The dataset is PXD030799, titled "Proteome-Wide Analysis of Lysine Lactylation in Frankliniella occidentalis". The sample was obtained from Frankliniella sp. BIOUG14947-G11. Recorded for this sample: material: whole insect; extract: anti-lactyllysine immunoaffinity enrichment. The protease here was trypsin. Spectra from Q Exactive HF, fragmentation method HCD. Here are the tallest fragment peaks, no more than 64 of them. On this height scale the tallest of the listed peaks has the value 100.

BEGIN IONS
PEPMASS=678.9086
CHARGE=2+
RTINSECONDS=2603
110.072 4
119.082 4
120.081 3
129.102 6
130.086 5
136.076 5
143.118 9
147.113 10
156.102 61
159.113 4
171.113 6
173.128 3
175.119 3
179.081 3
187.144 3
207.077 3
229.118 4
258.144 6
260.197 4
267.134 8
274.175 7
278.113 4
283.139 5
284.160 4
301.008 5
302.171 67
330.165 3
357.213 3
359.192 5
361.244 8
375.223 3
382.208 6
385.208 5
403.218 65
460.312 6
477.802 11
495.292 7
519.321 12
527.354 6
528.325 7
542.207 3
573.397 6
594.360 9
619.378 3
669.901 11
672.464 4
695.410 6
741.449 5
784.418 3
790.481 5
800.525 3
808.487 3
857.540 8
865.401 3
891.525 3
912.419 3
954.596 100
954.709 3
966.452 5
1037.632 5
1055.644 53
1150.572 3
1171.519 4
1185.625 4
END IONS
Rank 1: TK(+72.02)TPGQVIVTIK (90%)
Modifications: lactylation on K2; Formula: C61H109N15O19; Calculated monoisotopic mass: 1355.8024 Da; Precursor mass error: +0.2 ppm; Cleavages seen: 10 of 11; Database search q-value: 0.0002; Protein match: Defense protein Hdd11 (LOC113213226, A0A6J1T4X9); Neutral mass: 1355.803 Da; Stretches of unproven order: T1-K2
What each peak is: 147.113 = y1 | 260.197 = y2 | 361.244 = y3 | 460.312 = y4 | 573.397 = y5 | 672.464 = y6 | 800.525 = y7 | 857.540 = y8 | 954.596 = y9 | 477.802 = y9^2 | 1055.644 = y10 | 528.325 = y10^2 | 302.171 = b2 | 403.218 = b3 | 784.418 = b7 | 129.102 = y1-18 | 130.086 = y1-17 | 1037.632 = y10-18 | 519.321 = y10-18^2 | 619.378 = y11-18^2 | 284.160 = b2-18 | 385.208 = b3-18 | 274.175 = a2 | 375.223 = a3 | 669.901 = precursor-18^2 | 283.139 = int. PGQ | 382.208 = int. PGQV | 495.292 = int. PGQVI | 594.360 = int. PGQVIV